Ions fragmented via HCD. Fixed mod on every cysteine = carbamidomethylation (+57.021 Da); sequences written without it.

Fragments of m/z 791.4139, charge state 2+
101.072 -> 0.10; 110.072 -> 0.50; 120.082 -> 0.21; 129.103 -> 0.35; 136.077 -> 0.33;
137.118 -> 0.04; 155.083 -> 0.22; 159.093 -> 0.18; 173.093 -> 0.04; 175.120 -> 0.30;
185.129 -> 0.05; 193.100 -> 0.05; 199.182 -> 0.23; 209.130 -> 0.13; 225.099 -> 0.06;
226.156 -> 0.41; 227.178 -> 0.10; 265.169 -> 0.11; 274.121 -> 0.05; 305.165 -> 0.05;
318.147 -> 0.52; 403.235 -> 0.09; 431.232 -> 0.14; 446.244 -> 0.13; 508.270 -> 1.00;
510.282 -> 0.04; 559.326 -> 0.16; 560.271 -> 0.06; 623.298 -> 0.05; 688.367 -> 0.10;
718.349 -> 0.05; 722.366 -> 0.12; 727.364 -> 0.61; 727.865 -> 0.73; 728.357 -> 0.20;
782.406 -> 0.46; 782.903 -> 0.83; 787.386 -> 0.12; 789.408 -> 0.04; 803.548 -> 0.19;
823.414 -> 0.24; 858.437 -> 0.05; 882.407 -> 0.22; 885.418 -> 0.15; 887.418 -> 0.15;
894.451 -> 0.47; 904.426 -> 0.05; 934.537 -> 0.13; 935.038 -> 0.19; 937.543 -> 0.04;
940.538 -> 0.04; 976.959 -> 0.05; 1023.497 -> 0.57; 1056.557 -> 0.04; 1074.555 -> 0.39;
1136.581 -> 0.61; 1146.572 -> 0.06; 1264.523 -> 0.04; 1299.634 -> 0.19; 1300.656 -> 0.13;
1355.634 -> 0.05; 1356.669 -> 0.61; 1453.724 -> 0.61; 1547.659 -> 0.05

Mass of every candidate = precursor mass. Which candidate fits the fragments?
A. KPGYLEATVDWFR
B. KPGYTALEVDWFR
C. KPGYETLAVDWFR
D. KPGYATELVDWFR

A, sequence KPGYLEATVDWFR.

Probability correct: 99%
Peak labels: 508.270 -> y_3, 782.903 -> parent-17^2, 727.865 -> y_12^2 13C, 727.364 -> y_12^2, 1356.669 -> y_11, 1136.581 -> y_9, 1453.724 -> y_12, 1023.497 -> y_8, 318.147 -> internal PGY, 894.451 -> y_7, 782.406 -> parent-18^2, 226.156 -> b_2, 1074.555 -> b_10, 136.077 -> immonium Y, 175.120 -> y_1, 823.414 -> y_6, 155.083 -> internal PG, 120.082 -> immonium F, 1299.634 -> y_10, 159.093 -> immonium W, 559.326 -> b_5, 431.232 -> internal PGYL, 446.244 -> b_4, 209.130 -> b_2-17, 722.366 -> y_5, 265.169 -> b_3-18, 688.367 -> b_6, 560.271 -> internal PGYLE, 623.298 -> y_4, 305.165 -> y_2-17, 173.093 -> internal AT